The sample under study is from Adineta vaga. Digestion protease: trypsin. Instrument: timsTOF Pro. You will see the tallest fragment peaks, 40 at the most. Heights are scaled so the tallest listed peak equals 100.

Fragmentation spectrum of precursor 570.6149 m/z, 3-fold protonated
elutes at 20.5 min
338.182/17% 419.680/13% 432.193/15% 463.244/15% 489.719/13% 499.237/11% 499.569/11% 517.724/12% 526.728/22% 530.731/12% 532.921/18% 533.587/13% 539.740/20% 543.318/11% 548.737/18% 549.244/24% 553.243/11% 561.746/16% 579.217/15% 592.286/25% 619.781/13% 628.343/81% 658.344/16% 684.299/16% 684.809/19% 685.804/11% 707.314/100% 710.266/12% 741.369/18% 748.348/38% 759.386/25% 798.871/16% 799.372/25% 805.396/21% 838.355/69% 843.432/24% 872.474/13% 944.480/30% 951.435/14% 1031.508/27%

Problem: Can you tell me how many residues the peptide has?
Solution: The peptide is 14 residues long.

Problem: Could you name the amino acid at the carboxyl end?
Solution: That is lysine (K).

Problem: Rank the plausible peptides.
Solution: LTKEESALMDEC(cam)RK (almost certain, 99%)

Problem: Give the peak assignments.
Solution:
419.680  y(6)++
463.244  y(3)
499.237  y(12)+++
499.569  y(12)+++ iso1
592.286  y(4)
619.781  y(10)++
684.299  y(11)++
707.314  y(5)
748.348  y(12)++
759.386  b(7)
798.871  y(13)++
799.372  y(13)++ iso1
838.355  y(6)
872.474  b(8)
951.435  y(7)